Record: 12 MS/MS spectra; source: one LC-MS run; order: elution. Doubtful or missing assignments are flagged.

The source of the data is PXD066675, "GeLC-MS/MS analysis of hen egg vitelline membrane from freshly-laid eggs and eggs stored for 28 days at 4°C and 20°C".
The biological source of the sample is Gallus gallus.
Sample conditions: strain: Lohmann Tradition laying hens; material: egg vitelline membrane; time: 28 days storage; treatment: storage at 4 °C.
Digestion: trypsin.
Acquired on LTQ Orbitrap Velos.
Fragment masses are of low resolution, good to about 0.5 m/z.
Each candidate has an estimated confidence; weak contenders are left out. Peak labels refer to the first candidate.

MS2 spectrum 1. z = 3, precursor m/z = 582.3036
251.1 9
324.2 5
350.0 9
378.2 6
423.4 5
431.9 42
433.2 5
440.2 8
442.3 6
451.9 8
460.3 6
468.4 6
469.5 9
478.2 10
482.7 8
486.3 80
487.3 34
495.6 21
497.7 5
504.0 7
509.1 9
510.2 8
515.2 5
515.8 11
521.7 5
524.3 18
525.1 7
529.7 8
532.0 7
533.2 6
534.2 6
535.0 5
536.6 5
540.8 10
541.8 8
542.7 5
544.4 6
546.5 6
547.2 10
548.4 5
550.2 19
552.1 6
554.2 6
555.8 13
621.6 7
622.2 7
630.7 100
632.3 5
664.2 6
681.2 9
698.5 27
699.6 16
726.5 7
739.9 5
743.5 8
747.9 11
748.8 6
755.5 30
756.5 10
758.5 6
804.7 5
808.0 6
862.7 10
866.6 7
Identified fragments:
| m/z | ion |
|---|---|
| 486.3 | y(4) |
| 698.5 | y(6) +PD |
| 755.5 | y(7) +G |
| 442.3 | y(8)++ +Q |
| 747.9 | y(14)++ |
| 804.7 | y(15)++ +L |
| 251.1 | b(2) +HL |
| 478.2 | b(4) +KV |
| 862.7 | b(8) |
| 431.9 | b(8)++ |
| 524.3 | b(10)++ +QG |
| 630.7 | b(12)++ +PD |
| 350.0 | y(6)++ or b(10)+++ |
| 487.3 | y(4) isotope |
| 699.6 | y(6) isotope |
| 756.5 | y(7) isotope |
Candidate: HLKVTPADQGPDPQNK
Probability correct: 99%
Chemical formula: C75H121N23O25
Mass error: -0.8 ppm
Backbone bonds with an ion: 7 of 15
Residues whose order the peaks leave open: K3-V4, T5-D8, P11-D12, P13-K16

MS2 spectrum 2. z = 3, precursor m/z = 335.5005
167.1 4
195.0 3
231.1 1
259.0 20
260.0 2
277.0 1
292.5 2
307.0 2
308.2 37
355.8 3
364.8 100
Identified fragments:
| m/z | ion |
|---|---|
| 364.8 | y(6)++ |
| 355.8 | y(6)-H2O++ |
| 259.0 | b(2)-H2O |
Candidate: EM[Oxidation]PFHVTK
Probability correct: 50%
Also possible: something unlisted (50%)

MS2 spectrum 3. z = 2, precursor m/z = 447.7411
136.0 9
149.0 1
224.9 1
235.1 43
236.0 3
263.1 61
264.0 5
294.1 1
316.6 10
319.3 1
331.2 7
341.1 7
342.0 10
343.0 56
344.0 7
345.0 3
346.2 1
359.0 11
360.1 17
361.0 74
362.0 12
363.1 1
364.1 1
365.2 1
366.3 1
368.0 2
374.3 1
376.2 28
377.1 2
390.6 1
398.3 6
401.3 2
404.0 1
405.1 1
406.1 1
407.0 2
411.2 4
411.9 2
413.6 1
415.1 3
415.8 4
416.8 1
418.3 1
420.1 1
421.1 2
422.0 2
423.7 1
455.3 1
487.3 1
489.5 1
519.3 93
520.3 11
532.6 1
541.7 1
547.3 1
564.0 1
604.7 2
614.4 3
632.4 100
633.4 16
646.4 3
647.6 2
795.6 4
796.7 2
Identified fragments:
| m/z | ion |
|---|---|
| 519.3 | y(4) |
| 632.4 | y(5) +L |
| 316.6 | y(5)++ |
| 795.6 | y(6) +Y |
| 398.3 | y(6)++ |
| 263.1 | b(2) +VY |
| 376.2 | b(3) +L |
| 614.4 | y(5)-H2O |
| 235.1 | a(2) |
| 136.0 | imm. Y |
| 377.1 | b(3) isotope |
| 520.3 | y(4) isotope |
| 633.4 | y(5) isotope |
| 796.7 | y(6) isotope |
Candidate: VYLPQM[Oxidation]K
Probability correct: 99%
Chemical formula: C41H67N9O11S
Mass error: -0.5 ppm
Backbone bonds with an ion: 3 of 6
Residues whose order the peaks leave open: P4-K7

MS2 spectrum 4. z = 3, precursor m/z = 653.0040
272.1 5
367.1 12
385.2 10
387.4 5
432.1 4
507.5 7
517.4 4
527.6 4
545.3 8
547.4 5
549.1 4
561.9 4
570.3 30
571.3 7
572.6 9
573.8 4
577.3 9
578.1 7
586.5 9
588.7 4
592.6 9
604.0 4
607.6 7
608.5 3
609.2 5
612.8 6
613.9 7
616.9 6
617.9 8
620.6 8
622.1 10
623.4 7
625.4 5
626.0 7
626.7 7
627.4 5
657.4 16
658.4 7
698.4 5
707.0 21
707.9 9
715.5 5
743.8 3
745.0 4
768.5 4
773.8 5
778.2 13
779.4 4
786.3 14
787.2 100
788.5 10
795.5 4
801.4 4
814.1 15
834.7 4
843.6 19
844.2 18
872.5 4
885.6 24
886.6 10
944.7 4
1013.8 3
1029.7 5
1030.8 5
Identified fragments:
| m/z | ion |
|---|---|
| 570.3 | y(5) |
| 657.4 | y(6) +S |
| 786.3 | y(7) +E |
| 885.6 | y(8) +V |
| 507.5 | y(9)++ +K |
| 622.1 | y(11)++ +QT |
| 707.0 | y(13)++ +GL |
| 787.2 | y(14)++ +C[Carbamidomethyl] |
| 272.1 | b(2) +C[Pyro-carbamidomethyl]K |
| 385.2 | b(3) +I |
| 545.3 | b(4) +C[Carbamidomethyl] |
| 715.5 | b(6) +GL |
| 586.5 | b(10)++ |
| 778.2 | y(14)-H2O++ |
| 367.1 | b(3)-H2O |
| 577.3 | b(10)-H2O++ |
| 843.6 | y(15)++ or b(7) |
| 571.3 | y(5) isotope |
| 658.4 | y(6) isotope |
| 886.6 | y(8) isotope |
Candidate: C[Pyro-carbamidomethyl]KIC[Carbamidomethyl]GLQTKVESPQGLR
Probability correct: 75%
Also possible: something unlisted (25%)

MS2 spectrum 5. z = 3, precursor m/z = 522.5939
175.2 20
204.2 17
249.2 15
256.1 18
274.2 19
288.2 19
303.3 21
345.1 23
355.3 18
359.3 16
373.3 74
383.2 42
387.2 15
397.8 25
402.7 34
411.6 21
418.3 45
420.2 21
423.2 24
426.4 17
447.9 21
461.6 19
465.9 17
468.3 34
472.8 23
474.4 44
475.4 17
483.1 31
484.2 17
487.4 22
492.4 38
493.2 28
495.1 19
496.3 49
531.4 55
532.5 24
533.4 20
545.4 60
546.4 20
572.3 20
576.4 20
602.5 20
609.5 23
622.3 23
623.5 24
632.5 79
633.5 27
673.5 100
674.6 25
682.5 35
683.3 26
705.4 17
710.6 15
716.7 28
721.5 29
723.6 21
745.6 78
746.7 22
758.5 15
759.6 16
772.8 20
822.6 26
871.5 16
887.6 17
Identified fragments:
| m/z | ion |
|---|---|
| 303.3 | y(3) +GVK |
| 418.3 | y(4) +N[Deamidated] |
| 531.4 | y(5) +I |
| 602.5 | y(6) +A |
| 423.2 | y(8)++ +EN |
| 472.8 | y(9)++ +V |
| 622.3 | b(5) |
| 721.5 | b(6) +V |
| 483.1 | b(8)++ +EN |
| 632.5 | b(11)++ +AIN[Deamidated] |
| 710.6 | b(13)++ +GV |
| 249.2 | a(2) |
| 532.5 | y(5) isotope |
Candidate: YIDTEVENAIN[Deamidated]GVK
Probability correct: 90%
Chemical formula: C68H108N16O26
Mass error: -1.4 ppm
Backbone bonds with an ion: 7 of 13
Residues whose order the peaks leave open: Y1-E5, E7-N8, G12-V13

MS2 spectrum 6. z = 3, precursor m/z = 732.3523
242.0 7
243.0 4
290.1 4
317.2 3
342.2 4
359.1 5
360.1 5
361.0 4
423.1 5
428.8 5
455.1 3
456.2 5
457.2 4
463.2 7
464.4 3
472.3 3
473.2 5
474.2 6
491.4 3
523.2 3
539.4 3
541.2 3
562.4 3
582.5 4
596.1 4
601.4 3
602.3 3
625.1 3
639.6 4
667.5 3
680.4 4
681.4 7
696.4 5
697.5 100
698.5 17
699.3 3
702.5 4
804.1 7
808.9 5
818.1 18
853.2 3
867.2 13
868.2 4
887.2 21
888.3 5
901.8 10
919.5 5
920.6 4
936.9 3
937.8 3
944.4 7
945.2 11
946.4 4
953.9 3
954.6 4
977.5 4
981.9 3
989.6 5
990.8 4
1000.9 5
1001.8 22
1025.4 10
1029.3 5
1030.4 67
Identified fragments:
| m/z | ion |
|---|---|
| 463.2 | y(4) |
| 562.4 | y(5) +V |
| 919.5 | y(8) +GNW |
| 887.2 | y(15)++ |
| 423.1 | b(4) |
| 867.2 | b(15)++ |
| 1025.4 | b(18)++ +C[Propionamide]AA |
| 920.6 | y(8) isotope |
Candidate: HGLDNYRGYSLGNWVC[Propionamide]AAK
Probability correct: 70%
Also possible: something unlisted (30%)

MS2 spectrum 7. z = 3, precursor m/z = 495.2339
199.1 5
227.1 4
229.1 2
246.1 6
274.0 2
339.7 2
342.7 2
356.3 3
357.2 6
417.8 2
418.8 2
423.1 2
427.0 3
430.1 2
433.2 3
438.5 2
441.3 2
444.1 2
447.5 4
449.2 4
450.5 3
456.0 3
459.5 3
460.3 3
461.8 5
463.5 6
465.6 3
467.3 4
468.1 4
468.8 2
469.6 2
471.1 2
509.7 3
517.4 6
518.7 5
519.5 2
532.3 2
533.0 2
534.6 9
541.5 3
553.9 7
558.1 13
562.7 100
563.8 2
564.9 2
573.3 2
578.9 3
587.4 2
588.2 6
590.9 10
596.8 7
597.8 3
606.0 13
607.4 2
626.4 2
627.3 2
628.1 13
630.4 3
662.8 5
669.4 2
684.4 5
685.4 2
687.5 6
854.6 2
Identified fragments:
| m/z | ion |
|---|---|
| 357.2 | y(3) +PLK |
| 517.4 | y(4) +C[Carbamidomethyl] |
| 630.4 | y(5) +L |
| 687.5 | y(6) +G |
| 541.5 | y(9)++ +E[Cation:Al]QL |
| 606.0 | y(10)++ +E |
| 684.4 | b(5) |
| 685.4 | b(5) isotope |
Candidate: C[Carbamidomethyl]LEEQLGLC[Carbamidomethyl]PLK and an aluminium ion in place of three protons (+23.958 Da), position not fixed by the fragments
Probability correct: 90%

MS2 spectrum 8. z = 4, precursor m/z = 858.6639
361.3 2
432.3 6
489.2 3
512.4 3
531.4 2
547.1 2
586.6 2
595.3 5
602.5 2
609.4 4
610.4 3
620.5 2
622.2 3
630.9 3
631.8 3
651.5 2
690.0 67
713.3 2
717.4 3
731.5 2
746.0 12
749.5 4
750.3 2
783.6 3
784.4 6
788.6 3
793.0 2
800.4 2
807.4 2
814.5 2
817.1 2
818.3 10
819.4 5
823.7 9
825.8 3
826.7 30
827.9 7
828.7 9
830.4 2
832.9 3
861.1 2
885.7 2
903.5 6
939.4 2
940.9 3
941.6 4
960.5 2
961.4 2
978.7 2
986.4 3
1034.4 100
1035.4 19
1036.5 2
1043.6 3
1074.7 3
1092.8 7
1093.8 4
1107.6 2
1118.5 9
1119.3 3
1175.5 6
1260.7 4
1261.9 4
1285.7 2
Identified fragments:
| m/z | ion |
|---|---|
| 717.4 | y(7) |
| 903.5 | y(8) +E[Carbamidomethyl] |
| 1034.4 | y(9) +M |
| 746.0 | y(13)++ |
| 620.5 | b(5) |
| 749.5 | b(6) +E |
| 978.7 | b(8) +TQ |
| 1260.7 | b(11) +NPA |
| 750.3 | b(6) isotope |
| 1035.4 | y(9) isotope |
| 1261.9 | b(11) isotope |
Candidate: EVDYLETQNPAPPC[Carbamidomethyl]VEVDEVLME[Carbamidomethyl]KQAATAK
Probability correct: 15%
Also possible: EVDYLETQNPAPPC[Carbamidomethyl]VEVD[Carbamidomethyl]EVLMEKQAATAK (10%); EVDYLETQNPAPPC[Carbamidomethyl]VEVDEVLM[Carbamidomethyl]EKQAATAK (5%); EVDYLETQNPAPPC[Carbamidomethyl]VEVDE[Carbamidomethyl]VLMEKQAATAK (5%); something unlisted (65%)
Positional isomers that this scan does not fully resolve.

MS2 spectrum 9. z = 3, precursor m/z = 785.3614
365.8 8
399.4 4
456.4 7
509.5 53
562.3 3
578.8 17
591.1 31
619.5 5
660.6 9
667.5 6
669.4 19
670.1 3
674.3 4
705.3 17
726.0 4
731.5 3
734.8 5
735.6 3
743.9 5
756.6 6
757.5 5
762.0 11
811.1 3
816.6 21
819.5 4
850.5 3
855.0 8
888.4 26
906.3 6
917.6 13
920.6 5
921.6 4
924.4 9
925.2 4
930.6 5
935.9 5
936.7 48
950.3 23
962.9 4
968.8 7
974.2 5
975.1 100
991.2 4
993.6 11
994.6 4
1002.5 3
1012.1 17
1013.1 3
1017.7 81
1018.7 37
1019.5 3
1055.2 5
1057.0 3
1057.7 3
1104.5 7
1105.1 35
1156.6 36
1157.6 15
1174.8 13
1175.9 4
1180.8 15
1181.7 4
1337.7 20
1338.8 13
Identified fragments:
| m/z | ion |
|---|---|
| 456.4 | y(4) |
| 619.5 | y(5) +Y |
| 920.6 | y(8) +DAD |
| 1017.7 | y(9) +P |
| 509.5 | y(9)++ |
| 1180.8 | y(10) +Y |
| 591.1 | y(10)++ |
| 1057.0 | y(18)++ |
| 674.3 | b(6) |
| 924.4 | b(8) +YS |
| 1174.8 | b(10) +SY |
| 1337.7 | b(11) +Y |
| 669.4 | b(11)++ |
| 811.1 | b(14)++ +PDA |
| 950.3 | b(16)++ +DY |
| 1055.2 | b(18)++ +PL |
| 819.5 | b(7)-H2O |
| 993.6 | b(9)-H2O |
| 1156.6 | b(10)-H2O |
| 578.8 | b(10)-H2O++ |
| 660.6 | b(11)-H2O++ |
| 994.6 | b(9)-H2O isotope |
| 1018.7 | y(9) isotope |
| 1157.6 | b(10)-H2O isotope |
| 1175.9 | b(10) isotope |
| 1181.7 | y(10) isotope |
| 1338.8 | b(11) isotope |
Candidate: [Carbamidomethyl]-IATDESYSSYYPDADYPLVK
Probability correct: 25%
Also possible: IATD[Carbamidomethyl]ESYSSYYPDADYPLVK (5%); IATDE[Carbamidomethyl]SYSSYYPDADYPLVK (5%); something unlisted (65%)
Positional isomers that this scan does not fully resolve.

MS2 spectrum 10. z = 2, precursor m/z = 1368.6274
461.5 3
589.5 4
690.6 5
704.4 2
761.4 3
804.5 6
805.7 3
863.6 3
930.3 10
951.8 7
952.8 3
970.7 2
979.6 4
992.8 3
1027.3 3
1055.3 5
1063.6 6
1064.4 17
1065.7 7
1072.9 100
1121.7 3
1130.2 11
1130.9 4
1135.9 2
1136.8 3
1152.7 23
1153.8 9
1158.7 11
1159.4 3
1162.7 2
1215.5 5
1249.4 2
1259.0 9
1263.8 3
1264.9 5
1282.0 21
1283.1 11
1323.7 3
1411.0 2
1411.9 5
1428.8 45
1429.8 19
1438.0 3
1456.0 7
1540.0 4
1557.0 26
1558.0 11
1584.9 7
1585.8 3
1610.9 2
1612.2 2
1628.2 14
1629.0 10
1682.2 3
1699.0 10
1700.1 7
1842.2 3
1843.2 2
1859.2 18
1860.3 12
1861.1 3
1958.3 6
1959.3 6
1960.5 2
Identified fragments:
| m/z | ion |
|---|---|
| 461.5 | y(4) |
| 589.5 | y(5) +Q |
| 690.6 | y(6) +T |
| 804.5 | y(7) +N |
| 951.8 | y(8) +F |
| 1065.7 | y(9) +N |
| 1282.0 | y(11) +ES |
| 1428.8 | y(12) +F |
| 1557.0 | y(13) +K |
| 1628.2 | y(14) +A |
| 1699.0 | y(15) +A |
| 1859.2 | y(16) +C[Carbamidomethyl] |
| 930.3 | y(16)++ |
| 1958.3 | y(17) +V |
| 979.6 | y(17)++ |
| 1072.9 | y(18)++ +W |
| 1158.7 | y(20)++ +GN[Deamidated] |
| 1215.5 | y(21)++ +L |
| 1259.0 | y(22)++ +S |
| 1456.0 | b(13) |
| 1584.9 | b(14) +E |
| 1135.9 | y(10)-NH3 |
| 1263.8 | y(11)-H2O |
| 1264.9 | y(11)-NH3 |
| 1411.0 | y(12)-H2O |
| 1411.9 | y(12)-NH3 |
| 1540.0 | y(13)-NH3 |
| 1610.9 | y(14)-NH3 |
| 1682.2 | y(15)-NH3 |
| 1842.2 | y(16)-NH3 |
| 761.4 | b(7)-H2O |
| 1162.7 | b(11)-H2O |
| 1438.0 | b(13)-H2O |
| 1152.7 | y(10) or a(11) |
| 805.7 | y(7) isotope |
| 952.8 | y(8) isotope |
| 1283.1 | y(11) isotope |
| 1429.8 | y(12) isotope |
| 1558.0 | y(13) isotope |
| 1585.8 | b(14) isotope |
| 1629.0 | y(14) isotope |
| 1700.1 | y(15) isotope |
| 1843.2 | y(16)-NH3 isotope |
| 1860.3 | y(16) isotope |
| 1959.3 | y(17) isotope |
Candidate: GYSLGN[Deamidated]WVC[Carbamidomethyl]AAKFESNFNTQATNR
Probability correct: 80%
Also possible: something unlisted (20%)

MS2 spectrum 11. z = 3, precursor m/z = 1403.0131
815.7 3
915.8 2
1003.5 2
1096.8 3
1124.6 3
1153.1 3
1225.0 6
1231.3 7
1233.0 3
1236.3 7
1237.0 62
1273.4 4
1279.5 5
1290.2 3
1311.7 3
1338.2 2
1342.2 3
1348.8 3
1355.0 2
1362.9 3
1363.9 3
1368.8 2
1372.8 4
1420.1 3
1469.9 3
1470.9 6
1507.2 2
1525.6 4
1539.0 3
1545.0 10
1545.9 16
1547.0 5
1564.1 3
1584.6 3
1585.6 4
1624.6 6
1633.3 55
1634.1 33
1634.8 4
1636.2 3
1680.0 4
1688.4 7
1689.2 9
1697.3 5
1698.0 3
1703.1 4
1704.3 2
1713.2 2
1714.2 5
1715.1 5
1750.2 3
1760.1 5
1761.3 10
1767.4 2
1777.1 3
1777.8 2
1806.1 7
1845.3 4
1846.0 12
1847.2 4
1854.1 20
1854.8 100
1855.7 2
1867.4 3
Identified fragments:
| m/z | ion |
|---|---|
| 1368.8 | y(23)++ |
| 1469.9 | y(25)++ +TT |
| 1633.3 | y(28)++ +PTQ |
| 1854.1 | y(32)++ |
| 1545.9 | b(27)++ |
| 1124.6 | b(11)-NH3 |
Candidate: LASTQPGC[Carbamidomethyl]QPTQTTDAFVLFH[Carbamidomethyl]FPVTQC[Carbamidomethyl]GTTVQVIEDR
Probability correct: 15%
Also possible: LASTQPGC[Carbamidomethyl]QPTQTTDAFVLFHFPVTQC[Carbamidomethyl]GTTVQVIED[Carbamidomethyl]R (10%); LASTQPGC[Carbamidomethyl]QPTQTTD[Carbamidomethyl]AFVLFHFPVTQC[Carbamidomethyl]GTTVQVIEDR (10%); LASTQPGC[Carbamidomethyl]QPTQTTDAFVLFHFPVTQC[Carbamidomethyl]GTTVQVIE[Carbamidomethyl]DR (5%); something unlisted (60%)
Positional isomers that this scan does not fully resolve.

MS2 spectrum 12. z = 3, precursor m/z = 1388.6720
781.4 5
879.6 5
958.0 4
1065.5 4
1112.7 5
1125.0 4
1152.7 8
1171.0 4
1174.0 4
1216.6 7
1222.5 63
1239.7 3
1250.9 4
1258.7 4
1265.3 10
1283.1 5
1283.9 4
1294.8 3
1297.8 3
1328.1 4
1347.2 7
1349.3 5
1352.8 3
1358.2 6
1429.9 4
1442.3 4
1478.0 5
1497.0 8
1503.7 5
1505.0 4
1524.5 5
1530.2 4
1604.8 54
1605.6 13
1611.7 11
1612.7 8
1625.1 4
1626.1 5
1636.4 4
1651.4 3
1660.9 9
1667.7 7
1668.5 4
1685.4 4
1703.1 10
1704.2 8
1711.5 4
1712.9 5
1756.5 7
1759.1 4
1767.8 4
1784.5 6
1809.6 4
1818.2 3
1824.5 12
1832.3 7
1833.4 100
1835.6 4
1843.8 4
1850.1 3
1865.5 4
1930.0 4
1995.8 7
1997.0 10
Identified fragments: no assignments
Candidate: none found